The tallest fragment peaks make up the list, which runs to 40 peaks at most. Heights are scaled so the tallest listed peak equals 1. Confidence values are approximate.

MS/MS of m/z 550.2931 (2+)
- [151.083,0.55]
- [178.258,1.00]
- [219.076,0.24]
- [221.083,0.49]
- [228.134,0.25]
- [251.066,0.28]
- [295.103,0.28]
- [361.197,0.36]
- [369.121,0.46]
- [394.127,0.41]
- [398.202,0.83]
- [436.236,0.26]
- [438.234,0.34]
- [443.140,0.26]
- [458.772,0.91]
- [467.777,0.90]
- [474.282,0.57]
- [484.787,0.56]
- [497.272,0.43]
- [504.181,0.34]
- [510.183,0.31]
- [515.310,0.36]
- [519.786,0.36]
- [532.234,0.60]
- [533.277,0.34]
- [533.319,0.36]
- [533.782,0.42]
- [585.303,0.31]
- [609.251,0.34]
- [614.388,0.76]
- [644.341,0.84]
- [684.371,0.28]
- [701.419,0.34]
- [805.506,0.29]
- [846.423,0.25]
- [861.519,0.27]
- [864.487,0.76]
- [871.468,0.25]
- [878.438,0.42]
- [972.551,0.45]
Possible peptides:
  EVVQFVHEL | 0.99
Mods: none | Elemental formula: C51H78N12O15 | Monoisotopic mass: 1098.5710 Da | Intensity explained: 20% | Bonds covered: 4 of 8 | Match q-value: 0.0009 | Taxon: Homo sapiens | Precursor neutral mass: 1098.572 Da
Peaks accounted for: {"y3": 398.202, "y7(2+)": 436.236, "b4-H2O": 438.234, "y4": 497.272, "b5-H2O": 585.303, "y5": 644.341, "b6-H2O": 684.371, "y7": 871.468}

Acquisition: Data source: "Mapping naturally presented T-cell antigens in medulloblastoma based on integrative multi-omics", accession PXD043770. Organism(s): Homo sapiens. Peptides analyzed as is, no protease digest. Run on Orbitrap Fusion Lumos, fragmented with CID.